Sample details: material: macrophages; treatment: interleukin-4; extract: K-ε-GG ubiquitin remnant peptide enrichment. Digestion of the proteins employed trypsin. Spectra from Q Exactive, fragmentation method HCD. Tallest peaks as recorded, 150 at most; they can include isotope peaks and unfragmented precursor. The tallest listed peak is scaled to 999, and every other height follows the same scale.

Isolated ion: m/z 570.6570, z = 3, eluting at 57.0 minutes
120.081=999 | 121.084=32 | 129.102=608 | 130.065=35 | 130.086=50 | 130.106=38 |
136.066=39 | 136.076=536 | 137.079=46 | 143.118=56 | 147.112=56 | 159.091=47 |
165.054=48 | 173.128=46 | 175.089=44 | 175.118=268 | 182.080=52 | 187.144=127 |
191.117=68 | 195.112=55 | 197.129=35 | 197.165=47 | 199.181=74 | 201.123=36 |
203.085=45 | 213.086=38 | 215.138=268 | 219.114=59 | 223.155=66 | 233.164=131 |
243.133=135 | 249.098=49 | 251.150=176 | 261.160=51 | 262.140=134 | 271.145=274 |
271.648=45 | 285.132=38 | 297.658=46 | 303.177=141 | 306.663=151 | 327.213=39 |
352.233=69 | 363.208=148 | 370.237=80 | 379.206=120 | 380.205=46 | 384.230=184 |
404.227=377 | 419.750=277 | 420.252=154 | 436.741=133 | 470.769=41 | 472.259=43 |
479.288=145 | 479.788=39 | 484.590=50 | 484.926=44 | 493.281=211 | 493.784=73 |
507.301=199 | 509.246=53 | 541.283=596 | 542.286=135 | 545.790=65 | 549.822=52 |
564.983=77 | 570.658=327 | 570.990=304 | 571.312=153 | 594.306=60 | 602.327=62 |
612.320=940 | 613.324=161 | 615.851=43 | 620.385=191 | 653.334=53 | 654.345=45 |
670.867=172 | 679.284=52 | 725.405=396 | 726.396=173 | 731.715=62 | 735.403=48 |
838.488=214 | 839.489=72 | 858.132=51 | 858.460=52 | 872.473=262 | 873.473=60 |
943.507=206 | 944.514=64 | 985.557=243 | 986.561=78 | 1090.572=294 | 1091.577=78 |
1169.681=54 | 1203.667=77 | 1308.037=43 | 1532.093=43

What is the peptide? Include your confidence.
- KLQHLFAFLAHTQR (prob. 0.99)

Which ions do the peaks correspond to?
120.081	imm. F
612.320	y5
541.283	y4
725.405	y6
404.227	y3
570.658	p+++
570.990	p+++ isotope
1090.572	y9
419.750	b7++
271.145	y4++
175.118	y1
872.473	y7
985.557	b8
838.488	b7
493.281	b8++
943.507	y8
507.301	b4
620.385	b5
384.230	b6++
251.150	HL internal
670.867	y11++
613.324	y5 isotope
420.252	b7++ isotope
306.663	y5++
363.208	y6++
303.177	y2
542.286	y4 isotope
262.140	y4-H2O++
436.741	y7++
233.164	LF-CO internal
379.206	LQH internal
1091.577	y9 isotope
986.561	b8 isotope
1203.667	y10
564.983	p-NH3+++
493.784	b8++ isotope
839.489	b7 isotope
352.233	b3-H2O
191.117	FA-CO internal
223.155	HL-CO internal
545.790	y9++
944.514	y8 isotope
602.327	y10++
594.306	y5-H2O
873.473	y7 isotope
219.114	FA internal
1169.681	b10
549.822	b9++
261.160	LF internal
297.658	y5-H2O++
271.648	y4++ isotope
472.259	y8++
121.084	imm. F isotope

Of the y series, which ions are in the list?
y1, y2, y3, y4, y5, y6, y7, y8, y9, y10 and y11.

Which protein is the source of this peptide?
Ubiquitin carboxyl-terminal hydrolase 38 (Usp38, Q8BW70), residues 487 to 500.

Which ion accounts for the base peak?
The peak at m/z 120.081 is assigned to imm. F, which represents the immonium ion of phenylalanine.